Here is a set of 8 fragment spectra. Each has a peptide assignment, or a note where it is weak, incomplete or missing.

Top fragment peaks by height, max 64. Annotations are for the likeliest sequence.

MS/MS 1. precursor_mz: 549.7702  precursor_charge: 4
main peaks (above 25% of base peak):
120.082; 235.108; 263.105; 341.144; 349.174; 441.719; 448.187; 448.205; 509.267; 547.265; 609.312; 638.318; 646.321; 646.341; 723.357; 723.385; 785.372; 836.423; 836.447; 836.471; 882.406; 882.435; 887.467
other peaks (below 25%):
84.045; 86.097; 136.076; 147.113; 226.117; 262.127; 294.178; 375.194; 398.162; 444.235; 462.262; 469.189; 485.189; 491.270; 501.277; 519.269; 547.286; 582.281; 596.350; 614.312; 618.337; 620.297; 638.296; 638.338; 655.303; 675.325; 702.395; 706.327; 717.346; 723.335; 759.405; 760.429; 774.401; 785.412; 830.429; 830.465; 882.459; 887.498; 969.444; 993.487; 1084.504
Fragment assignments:
147.11 → y1
294.18 → y2
509.27 → y5
638.32 → y6
785.37 → y7
882.44 → y8
441.72 → y8(2+)
1084.50 → y10
655.30 → y12(2+)
448.21 → b3
547.27 → b4
646.34 → b5
759.41 → b6
830.47 → b7
887.47 → b8
444.24 → b8(2+)
614.31 → b11(2+)
491.27 → y5-H2O
620.30 → y6-H2O
519.27 → a4
618.34 → a5
226.12 → internal-AGP
341.14 → internal-PQD
84.05 → immonium E-H2O
86.10 → immonium L/I
120.08 → immonium F
136.08 → immonium Y
Likeliest peptide: YFHVVIAGPQDSPFEGGTFK (99%)
Cleavages seen: 14 of 19
Measured neutral mass: 2195.052 Da
Order not fixed by the main ion series: Y1-H3, P9-Q10, G16-T18

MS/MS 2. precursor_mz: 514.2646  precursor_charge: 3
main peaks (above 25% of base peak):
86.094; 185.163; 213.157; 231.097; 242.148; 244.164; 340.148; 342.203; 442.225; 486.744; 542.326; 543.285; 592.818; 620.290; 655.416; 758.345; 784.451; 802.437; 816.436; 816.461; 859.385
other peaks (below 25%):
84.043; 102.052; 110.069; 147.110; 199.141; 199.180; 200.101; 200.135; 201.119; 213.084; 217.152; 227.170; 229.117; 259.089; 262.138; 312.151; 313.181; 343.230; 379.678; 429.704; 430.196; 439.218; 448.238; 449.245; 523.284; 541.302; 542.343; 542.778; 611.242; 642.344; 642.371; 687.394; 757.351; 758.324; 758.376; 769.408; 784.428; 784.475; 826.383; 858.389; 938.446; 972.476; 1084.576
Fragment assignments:
147.11 → y1
262.14 → y2
448.24 → y4
620.29 → y6
757.35 → y7
858.39 → y8
429.70 → y8(2+)
1084.58 → y10
542.78 → y10(2+)
259.09 → b2
784.45 → b7
340.15 → b3-H2O
439.22 → b4-H2O
231.10 → a2
84.04 → immonium E-H2O
86.09 → immonium L/I
110.07 → immonium H
Likeliest peptide: EEVVLLTHGDSVDK (99%)
Cleavages seen: 8 of 13
Measured neutral mass: 1539.772 Da
Order not fixed by the main ion series: G9-D10, S11-V12

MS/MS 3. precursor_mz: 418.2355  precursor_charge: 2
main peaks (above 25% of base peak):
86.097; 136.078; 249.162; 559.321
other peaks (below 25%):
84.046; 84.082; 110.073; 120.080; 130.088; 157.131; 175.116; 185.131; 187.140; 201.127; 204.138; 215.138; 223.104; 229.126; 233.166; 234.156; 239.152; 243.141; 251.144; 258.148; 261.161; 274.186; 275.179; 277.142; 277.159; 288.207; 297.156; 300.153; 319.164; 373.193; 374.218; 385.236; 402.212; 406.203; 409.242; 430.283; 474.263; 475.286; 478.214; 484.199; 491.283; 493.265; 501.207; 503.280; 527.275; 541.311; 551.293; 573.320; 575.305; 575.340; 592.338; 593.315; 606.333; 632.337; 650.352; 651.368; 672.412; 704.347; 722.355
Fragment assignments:
288.21 → y2
430.28 → y4
559.32 → y5
672.41 → y6
277.16 → b2
406.20 → b3
541.31 → y5-H2O
249.16 → a2
409.24 → parent-H2O(2+)
84.05 → immonium E-H2O
86.10 → immonium L/I
136.08 → immonium Y
Likeliest peptide: YLEAAIR (90%)
Cleavages seen: 4 of 6
Measured neutral mass: 834.456 Da
Order not fixed by the main ion series: I6-R7

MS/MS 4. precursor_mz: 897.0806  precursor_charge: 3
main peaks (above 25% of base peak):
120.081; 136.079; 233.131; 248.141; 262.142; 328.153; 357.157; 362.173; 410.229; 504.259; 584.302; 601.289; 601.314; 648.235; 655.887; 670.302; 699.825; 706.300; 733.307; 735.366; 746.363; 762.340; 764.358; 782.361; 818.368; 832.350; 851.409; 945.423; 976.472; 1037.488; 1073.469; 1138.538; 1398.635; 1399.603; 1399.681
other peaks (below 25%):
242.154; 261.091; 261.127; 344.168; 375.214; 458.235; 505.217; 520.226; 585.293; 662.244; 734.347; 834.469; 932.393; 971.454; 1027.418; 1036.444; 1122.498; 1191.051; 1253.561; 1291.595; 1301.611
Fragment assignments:
262.14 → y2
504.26 → y4
601.31 → y5
851.41 → y7
1037.49 → y8
1138.54 → y9
1301.61 → y10
1398.64 → y11
699.83 → y11(2+)
832.35 → b8
945.42 → b9
1073.47 → b10
1291.60 → b12
584.30 → y5-NH3
746.36 → y6-H2O
120.08 → immonium F
Likeliest peptide: AIVEDC(cam)SGIQFAPYTWSYPEIDK (90%)
Cleavages seen: 11 of 22
Measured neutral mass: 2688.220 Da
Order not fixed by the main ion series: A1-G8, F11-A12, S17-Y18, E20-I21, D22-K23

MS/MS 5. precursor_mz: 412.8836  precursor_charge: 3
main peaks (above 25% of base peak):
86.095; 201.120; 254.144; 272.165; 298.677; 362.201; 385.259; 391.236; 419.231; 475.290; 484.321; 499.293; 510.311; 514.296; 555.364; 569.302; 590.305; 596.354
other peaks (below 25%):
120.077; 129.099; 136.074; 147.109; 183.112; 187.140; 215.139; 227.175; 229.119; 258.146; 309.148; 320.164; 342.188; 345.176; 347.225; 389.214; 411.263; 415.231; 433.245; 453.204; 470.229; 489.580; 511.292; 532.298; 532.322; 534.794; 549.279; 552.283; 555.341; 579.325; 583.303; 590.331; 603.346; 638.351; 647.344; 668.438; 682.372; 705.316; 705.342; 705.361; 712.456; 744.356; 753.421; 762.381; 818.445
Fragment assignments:
362.20 → y3
475.29 → y4
590.31 → y5
705.34 → y6
818.45 → y7
569.30 → y10(2+)
201.12 → b2
272.17 → b3
419.23 → b4
532.32 → b5
647.34 → b6
762.38 → b7
258.15 → y2-NH3
345.18 → y3-NH3
183.11 → b2-H2O
514.30 → b5-H2O
744.36 → b7-H2O
391.24 → a4
320.16 → internal-TAF
433.25 → internal-TAFL
86.10 → immonium L/I
Likeliest peptide: VTAFLDDLSQK (99%)
Cleavages seen: 8 of 10
Measured neutral mass: 1235.629 Da
Order not fixed by the main ion series: S9-K11

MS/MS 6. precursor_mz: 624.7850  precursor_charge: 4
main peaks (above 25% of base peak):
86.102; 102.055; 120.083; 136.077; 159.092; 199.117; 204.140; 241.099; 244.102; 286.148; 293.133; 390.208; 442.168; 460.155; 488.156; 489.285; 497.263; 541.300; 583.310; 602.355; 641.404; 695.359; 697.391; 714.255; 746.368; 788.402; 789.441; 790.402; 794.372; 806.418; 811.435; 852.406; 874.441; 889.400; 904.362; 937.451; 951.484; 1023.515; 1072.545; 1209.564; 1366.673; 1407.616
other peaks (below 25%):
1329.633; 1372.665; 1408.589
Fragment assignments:
390.21 → y3
489.29 → y4
602.36 → y5
488.16 → b5
714.26 → b7
120.08 → immonium F
136.08 → immonium Y
159.09 → immonium W
Likeliest peptide: AGDDEPEYEDGRGFGIGELVWGK (60%)
Measured neutral mass: 2495.111 Da

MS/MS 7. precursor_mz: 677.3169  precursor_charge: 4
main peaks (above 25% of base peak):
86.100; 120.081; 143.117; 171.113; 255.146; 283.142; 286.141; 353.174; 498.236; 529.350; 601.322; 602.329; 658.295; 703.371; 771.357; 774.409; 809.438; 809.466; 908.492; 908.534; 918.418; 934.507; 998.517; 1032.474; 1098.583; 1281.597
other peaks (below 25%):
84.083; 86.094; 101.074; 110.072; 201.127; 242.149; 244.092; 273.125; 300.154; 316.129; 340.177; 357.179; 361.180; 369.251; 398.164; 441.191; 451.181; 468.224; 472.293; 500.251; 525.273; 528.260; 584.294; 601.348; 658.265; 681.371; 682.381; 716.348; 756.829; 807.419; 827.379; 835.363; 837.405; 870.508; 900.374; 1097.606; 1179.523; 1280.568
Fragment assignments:
361.18 → y3
498.24 → y4
658.27 → y5
771.36 → y6
918.42 → y7
1032.47 → y8
1179.52 → y9
1280.57 → y10
171.11 → b2
242.15 → b3
143.12 → a2
300.15 → internal-AVE
86.09 → immonium L/I
110.07 → immonium H
120.08 → immonium F
Likeliest peptide: GIAVEVQDTPNAC(cam)ATFNFLC(cam)HEGR (90%)
Cleavages seen: 10 of 23
Measured neutral mass: 2705.238 Da
Order not fixed by the main ion series: G1-I2, V4-A14, E22-R24

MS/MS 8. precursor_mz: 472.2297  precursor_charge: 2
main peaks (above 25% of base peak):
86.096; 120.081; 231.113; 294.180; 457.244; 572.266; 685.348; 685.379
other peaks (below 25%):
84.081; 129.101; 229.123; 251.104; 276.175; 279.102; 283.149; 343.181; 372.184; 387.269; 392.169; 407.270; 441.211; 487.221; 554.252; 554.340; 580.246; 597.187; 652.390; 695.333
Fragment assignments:
294.18 → y2
457.24 → y3
572.27 → y4
685.35 → y5
343.18 → y5(2+)
372.18 → b3
487.22 → b4
129.10 → y1-H2O
554.25 → y4-H2O
231.11 → a2
84.08 → immonium K-NH3
86.10 → immonium L/I
120.08 → immonium F
Likeliest peptide: (pyro)-QFLDYFK (90%)
Cleavages seen: 4 of 6
Measured neutral mass: 942.445 Da
Order not fixed by the main ion series: Q1-F2, F6-K7

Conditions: The material is from Homo sapiens. Cleaved with trypsin. Which instrument? TripleTOF 5600.